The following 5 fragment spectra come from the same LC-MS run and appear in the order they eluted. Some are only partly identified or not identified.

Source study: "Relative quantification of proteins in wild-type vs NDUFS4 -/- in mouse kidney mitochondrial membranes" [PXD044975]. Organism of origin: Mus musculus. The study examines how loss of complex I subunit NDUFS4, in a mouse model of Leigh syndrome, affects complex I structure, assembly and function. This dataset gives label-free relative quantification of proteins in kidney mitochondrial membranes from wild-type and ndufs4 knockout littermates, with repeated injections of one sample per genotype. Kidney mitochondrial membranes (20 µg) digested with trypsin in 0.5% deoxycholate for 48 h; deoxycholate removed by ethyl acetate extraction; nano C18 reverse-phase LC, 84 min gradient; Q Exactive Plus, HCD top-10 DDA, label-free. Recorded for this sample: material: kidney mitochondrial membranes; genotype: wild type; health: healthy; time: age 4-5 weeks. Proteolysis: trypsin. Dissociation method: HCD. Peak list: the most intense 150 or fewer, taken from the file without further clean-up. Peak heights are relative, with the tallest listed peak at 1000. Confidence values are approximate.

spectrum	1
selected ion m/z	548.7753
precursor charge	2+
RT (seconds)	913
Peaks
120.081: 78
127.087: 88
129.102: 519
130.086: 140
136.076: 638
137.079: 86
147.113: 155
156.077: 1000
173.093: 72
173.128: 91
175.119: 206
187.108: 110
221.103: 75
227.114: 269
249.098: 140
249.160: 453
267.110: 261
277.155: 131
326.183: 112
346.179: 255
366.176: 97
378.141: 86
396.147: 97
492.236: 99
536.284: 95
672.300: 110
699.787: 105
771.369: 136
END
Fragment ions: 156.077: y1 | 227.114: y2 | 326.183: y3 | 346.179: y6++ | 492.236: y8++ | 277.155: b2 | 672.300: b5 | 771.369: b6 | 536.284: y5-H2O | 249.160: a2 | 249.098: int EH-H2O | 267.110: int EH | 366.176: int HEV | 136.076: Imm-Y | 137.079: Imm-Y M+1
Suggested sequence: LYEHEVVAH 0.99
PTMs: none
Share of listed intensity explained: 68%
Organism: Mus musculus

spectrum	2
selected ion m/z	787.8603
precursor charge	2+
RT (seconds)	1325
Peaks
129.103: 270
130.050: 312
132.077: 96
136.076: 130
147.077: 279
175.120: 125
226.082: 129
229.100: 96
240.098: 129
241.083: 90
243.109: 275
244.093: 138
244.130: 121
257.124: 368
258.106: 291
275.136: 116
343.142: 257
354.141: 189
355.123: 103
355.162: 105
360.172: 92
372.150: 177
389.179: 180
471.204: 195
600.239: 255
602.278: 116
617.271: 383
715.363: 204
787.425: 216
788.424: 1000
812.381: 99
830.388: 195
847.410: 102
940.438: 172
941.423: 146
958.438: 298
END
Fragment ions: 147.077: y1 | 275.136: y2 | 389.179: y3 | 617.271: y5 | 244.130: b2 | 602.278: b5 | 715.363: b6 | 830.388: b7 | 958.438: b8 | 130.050: y1-NH3 | 257.124: y2-H2O | 258.106: y2-NH3 | 372.150: y3-NH3 | 600.239: y5-NH3 | 355.162: b3-H2O | 812.381: b7-H2O | 940.438: b8-H2O | 941.423: b8-NH3 | 229.100: int PM | 243.109: int NQ | 244.093: int DQ | 343.142: int PMN | 471.204: int QPMN
Suggested sequence: KDETQLDQPMNQQ 0.99
PTMs: none
Share of listed intensity explained: 64%
Organism: Mus musculus

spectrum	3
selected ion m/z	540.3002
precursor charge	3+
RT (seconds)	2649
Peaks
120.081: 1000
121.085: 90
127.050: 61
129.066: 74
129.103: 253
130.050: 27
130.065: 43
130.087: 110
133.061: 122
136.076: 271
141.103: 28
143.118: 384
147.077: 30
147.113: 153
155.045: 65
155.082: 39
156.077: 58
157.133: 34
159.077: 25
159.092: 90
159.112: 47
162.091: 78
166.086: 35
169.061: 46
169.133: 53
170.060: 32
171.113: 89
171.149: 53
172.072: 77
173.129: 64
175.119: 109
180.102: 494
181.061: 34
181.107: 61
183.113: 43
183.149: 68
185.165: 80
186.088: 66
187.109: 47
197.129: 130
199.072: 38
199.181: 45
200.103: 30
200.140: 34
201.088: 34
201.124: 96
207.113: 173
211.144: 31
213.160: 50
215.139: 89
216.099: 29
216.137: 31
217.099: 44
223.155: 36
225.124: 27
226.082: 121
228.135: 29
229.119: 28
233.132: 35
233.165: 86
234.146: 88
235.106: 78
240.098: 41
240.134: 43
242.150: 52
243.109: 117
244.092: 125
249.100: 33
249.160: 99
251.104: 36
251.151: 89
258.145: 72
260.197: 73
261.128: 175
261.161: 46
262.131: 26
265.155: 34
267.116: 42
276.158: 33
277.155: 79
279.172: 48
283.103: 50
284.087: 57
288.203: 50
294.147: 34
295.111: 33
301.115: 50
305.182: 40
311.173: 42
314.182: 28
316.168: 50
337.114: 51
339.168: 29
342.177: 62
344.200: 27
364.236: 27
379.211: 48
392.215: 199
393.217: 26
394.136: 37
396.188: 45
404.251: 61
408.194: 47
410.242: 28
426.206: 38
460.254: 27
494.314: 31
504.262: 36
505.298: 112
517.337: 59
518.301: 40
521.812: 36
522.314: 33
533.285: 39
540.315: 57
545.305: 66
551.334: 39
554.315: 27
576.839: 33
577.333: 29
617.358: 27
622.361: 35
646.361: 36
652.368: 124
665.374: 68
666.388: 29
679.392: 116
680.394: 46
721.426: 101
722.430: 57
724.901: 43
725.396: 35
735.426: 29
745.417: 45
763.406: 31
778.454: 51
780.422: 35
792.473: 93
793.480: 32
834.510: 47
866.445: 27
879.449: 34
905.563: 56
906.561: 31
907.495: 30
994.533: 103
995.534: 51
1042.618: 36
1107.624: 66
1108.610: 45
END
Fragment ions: 147.113: y1 | 518.301: y4 | 665.374: y5 | 778.454: y6 | 907.495: y7 | 994.533: y8 | 1107.624: y9 | 554.315: y9++ | 724.901: y13++ | 171.113: b2 | 228.135: b3 | 129.103: y1-H2O | 130.087: y1-NH3 | 545.305: y9-H2O++ | 396.188: b5-NH3 | 143.118: a2 | 200.140: a3 | 243.109: int GGQ | 342.177: int VGGQ | 120.081: Imm-F | 121.085: Imm-F M+1 | 725.396: y13++ M+1 | 995.534: y8 M+1
Suggested sequence: AVGGQVLSELFTNRK 0.80

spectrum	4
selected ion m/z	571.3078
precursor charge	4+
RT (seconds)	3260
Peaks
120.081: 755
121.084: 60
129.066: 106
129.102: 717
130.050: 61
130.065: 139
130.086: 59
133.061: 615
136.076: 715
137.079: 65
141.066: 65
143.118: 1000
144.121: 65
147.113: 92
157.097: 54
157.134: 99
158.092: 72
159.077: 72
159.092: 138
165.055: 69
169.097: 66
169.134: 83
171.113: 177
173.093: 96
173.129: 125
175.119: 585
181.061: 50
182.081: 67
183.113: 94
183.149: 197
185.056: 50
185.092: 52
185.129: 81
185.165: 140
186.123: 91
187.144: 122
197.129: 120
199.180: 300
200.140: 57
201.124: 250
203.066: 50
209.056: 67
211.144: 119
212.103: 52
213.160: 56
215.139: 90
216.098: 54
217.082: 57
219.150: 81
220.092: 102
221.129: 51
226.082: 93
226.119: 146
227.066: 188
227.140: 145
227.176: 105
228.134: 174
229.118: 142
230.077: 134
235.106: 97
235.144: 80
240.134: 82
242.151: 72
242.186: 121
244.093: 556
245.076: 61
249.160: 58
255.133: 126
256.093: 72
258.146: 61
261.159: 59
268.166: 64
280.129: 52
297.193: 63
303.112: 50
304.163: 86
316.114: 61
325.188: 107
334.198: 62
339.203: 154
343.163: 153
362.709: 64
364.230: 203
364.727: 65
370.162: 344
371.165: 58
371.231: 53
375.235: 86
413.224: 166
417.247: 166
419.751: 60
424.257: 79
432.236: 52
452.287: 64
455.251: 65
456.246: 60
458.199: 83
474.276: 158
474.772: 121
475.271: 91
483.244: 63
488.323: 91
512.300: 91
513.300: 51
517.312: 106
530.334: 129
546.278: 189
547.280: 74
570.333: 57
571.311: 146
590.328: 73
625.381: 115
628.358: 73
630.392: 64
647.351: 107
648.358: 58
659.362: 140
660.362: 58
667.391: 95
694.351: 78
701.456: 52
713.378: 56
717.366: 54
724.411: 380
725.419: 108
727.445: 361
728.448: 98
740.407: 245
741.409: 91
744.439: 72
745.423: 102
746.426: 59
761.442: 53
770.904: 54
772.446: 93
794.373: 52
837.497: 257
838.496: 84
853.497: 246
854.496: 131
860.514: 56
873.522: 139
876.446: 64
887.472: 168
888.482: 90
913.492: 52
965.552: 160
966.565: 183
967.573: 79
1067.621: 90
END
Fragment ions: 175.119: y1 | 304.163: y2 | 417.247: y3 | 530.334: y4 | 667.391: y5 | 334.198: y5++ | 724.411: y6 | 362.709: y6++ | 837.497: y7 | 965.552: y8 | 647.351: y11++ | 244.093: b2 | 343.163: b3 | 456.246: b4 | 713.378: b6 | 876.446: b7 | 158.092: y1-NH3 | 474.276: y8-H2O++ | 474.772: y8-NH3++ | 226.082: b2-H2O | 227.066: b2-NH3 | 770.904: b13-H2O++ | 216.098: a2 | 571.311: precursor++++ | 371.231: int LKE | 136.076: Imm-Y | 137.079: Imm-Y M+1 | 475.271: y8-NH3++ M+1 | 725.419: y6 M+1 | 838.496: y7 M+1
Suggested sequence: DQVLKEYLDNVQLGHILER 0.99
PTMs: none
Share of listed intensity explained: 25%
Organism: Mus musculus

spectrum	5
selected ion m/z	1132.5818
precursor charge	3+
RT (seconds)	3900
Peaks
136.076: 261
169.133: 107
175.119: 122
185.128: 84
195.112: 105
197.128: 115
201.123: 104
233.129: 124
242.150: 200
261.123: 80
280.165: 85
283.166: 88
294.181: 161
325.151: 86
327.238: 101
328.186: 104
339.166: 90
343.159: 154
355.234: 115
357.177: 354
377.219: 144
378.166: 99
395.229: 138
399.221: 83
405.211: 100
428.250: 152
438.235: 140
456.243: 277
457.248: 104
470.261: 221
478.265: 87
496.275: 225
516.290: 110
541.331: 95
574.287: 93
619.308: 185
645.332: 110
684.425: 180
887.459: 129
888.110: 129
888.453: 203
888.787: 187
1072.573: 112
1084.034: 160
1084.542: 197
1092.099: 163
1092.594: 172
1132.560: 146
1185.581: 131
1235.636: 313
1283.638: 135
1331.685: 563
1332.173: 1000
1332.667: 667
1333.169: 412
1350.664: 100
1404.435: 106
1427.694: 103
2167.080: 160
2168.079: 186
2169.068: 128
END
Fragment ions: 175.119: y1 | 516.290: y4 | 645.332: y5 | 887.459: y7 | 1072.573: y9 | 1235.636: y10 | 1350.664: y11 | 2167.080: y19 | 1084.034: y19++ | 328.186: b3 | 399.221: b4 | 456.243: b5 | 438.235: b5-H2O | 428.250: a5 | 242.150: int IAG | 294.181: int PPV | 339.166: int ENL-H2O | 355.234: int IAGI | 357.177: int ENL | 378.166: int VDY | 395.229: int PPVT | 405.211: int AGIY | 457.248: int YPPV | 496.275: int PPVTT | 136.076: Imm-Y | 1084.542: y19++ M+1 | 2168.079: y19 M+1 | 2169.068: y19 M+2
Suggested sequence: VDIAGIYPPVTTPFTATAEVDYGKLEENLNR picked at isotope +2 0.90
PTMs: none
Share of listed intensity explained: 41%
Organism: Mus musculus